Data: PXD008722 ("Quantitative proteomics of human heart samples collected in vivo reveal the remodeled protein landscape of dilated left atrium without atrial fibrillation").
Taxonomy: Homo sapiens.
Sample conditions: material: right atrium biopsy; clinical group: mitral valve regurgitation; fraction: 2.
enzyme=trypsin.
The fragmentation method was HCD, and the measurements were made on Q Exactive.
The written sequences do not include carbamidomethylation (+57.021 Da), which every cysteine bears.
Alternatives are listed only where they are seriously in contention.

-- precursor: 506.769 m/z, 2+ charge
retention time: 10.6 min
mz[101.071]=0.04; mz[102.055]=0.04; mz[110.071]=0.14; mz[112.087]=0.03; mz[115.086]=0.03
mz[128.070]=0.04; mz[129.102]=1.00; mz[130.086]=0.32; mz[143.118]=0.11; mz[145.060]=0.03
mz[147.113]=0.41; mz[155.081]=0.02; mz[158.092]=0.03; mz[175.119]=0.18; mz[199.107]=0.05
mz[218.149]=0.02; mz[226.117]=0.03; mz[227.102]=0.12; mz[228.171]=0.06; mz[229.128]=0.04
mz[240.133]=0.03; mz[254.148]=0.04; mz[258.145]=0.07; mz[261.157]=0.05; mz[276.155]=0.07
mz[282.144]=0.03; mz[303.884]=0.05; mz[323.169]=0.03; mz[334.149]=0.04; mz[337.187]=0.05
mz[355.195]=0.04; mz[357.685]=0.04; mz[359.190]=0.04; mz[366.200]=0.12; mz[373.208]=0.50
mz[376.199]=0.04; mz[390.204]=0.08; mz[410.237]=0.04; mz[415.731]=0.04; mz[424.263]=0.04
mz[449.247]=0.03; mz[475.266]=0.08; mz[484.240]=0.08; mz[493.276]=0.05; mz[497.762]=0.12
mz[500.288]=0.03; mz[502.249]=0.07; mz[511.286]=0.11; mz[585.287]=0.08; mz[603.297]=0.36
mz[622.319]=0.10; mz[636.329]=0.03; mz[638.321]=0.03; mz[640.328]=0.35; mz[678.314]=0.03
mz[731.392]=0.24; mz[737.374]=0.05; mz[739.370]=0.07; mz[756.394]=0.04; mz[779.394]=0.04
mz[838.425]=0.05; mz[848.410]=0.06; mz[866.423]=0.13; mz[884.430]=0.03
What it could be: {"[Gln->pyro-Glu]-QAVKTEPEK": 0.99}
Modifications: cyclisation to pyroglutamate on the N-terminus
Monoisotopic mass: 1011.5237 Da
Share of listed intensity explained: 77%
Bonds covered: 7 of 8
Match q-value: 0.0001
Measured neutral mass: 1011.523 Da
Order not fixed by the main ion series: Q1-A2
Fragment ions:
mz[101.071]=0.04 immonium Q; mz[102.055]=0.04 immonium E; mz[110.071]=0.14 n/a; mz[112.087]=0.03 n/a; mz[115.086]=0.03 n/a
mz[128.070]=0.04 n/a; mz[129.102]=1.00 y1-H2O; mz[130.086]=0.32 y1-NH3; mz[143.118]=0.11 n/a; mz[145.060]=0.03 n/a
mz[147.113]=0.41 y1; mz[155.081]=0.02 a2; mz[158.092]=0.03 n/a; mz[175.119]=0.18 n/a; mz[199.107]=0.05 EP-CO internal
mz[218.149]=0.02 n/a; mz[226.117]=0.03 n/a; mz[227.102]=0.12 EP internal; mz[228.171]=0.06 VK internal; mz[229.128]=0.04 n/a
mz[240.133]=0.03 n/a; mz[254.148]=0.04 a3; mz[258.145]=0.07 y2-H2O; mz[261.157]=0.05 n/a; mz[276.155]=0.07 y2
mz[282.144]=0.03 b3; mz[303.884]=0.05 n/a; mz[323.169]=0.03 n/a; mz[334.149]=0.04 n/a; mz[337.187]=0.05 n/a
mz[355.195]=0.04 y3-H2O; mz[357.685]=0.04 y6-NH3 2+; mz[359.190]=0.04 KTE internal; mz[366.200]=0.12 y6 2+; mz[373.208]=0.50 y3
mz[376.199]=0.04 n/a; mz[390.204]=0.08 n/a; mz[410.237]=0.04 b4; mz[415.731]=0.04 y7 2+; mz[424.263]=0.04 n/a
mz[449.247]=0.03 n/a; mz[475.266]=0.08 n/a; mz[484.240]=0.08 y4-H2O; mz[493.276]=0.05 b5-H2O; mz[497.762]=0.12 precursor-H2O 2+
mz[500.288]=0.03 n/a; mz[502.249]=0.07 y4; mz[511.286]=0.11 b5; mz[585.287]=0.08 y5-H2O; mz[603.297]=0.36 y5
mz[622.319]=0.10 b6-H2O; mz[636.329]=0.03 n/a; mz[638.321]=0.03 n/a; mz[640.328]=0.35 b6; mz[678.314]=0.03 n/a
mz[731.392]=0.24 y6; mz[737.374]=0.05 b7; mz[739.370]=0.07 n/a; mz[756.394]=0.04 n/a; mz[779.394]=0.04 n/a
mz[838.425]=0.05 a8; mz[848.410]=0.06 b8-H2O; mz[866.423]=0.13 b8; mz[884.430]=0.03 n/a